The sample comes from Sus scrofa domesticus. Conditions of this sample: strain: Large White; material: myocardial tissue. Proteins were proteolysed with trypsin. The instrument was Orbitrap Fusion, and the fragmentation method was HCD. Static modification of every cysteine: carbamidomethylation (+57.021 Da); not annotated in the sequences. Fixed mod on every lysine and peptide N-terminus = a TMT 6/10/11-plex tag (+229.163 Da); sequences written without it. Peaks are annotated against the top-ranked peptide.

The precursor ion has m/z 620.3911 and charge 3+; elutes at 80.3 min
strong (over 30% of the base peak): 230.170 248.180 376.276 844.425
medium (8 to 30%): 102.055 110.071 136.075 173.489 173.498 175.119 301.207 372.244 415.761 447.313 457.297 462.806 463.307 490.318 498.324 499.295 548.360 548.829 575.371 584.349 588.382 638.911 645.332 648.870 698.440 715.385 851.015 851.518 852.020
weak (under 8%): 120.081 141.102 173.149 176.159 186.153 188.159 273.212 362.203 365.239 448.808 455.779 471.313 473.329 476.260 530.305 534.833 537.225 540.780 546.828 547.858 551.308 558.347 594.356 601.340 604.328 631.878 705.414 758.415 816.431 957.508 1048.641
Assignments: 376.276 = y1 +K, 1048.641 = y5, 301.207 = b1 +A, 372.244 = b2 +A, 471.313 = b3 +V, 698.440 = b5 +NL, 851.518 = b7-NH3, 273.212 = a1, 102.055 = immonium E, 230.170 = intact tag
ID: AAVNLLGEEKK
Estimated probability: 0.90
Could also be: none close
Mods: only the fixed ones; Elemental formula: C75[13C]12H150N17[15N]3O23; Monoisotopic mass: 1858.1496 Da; Observed mass: 1858.151 Da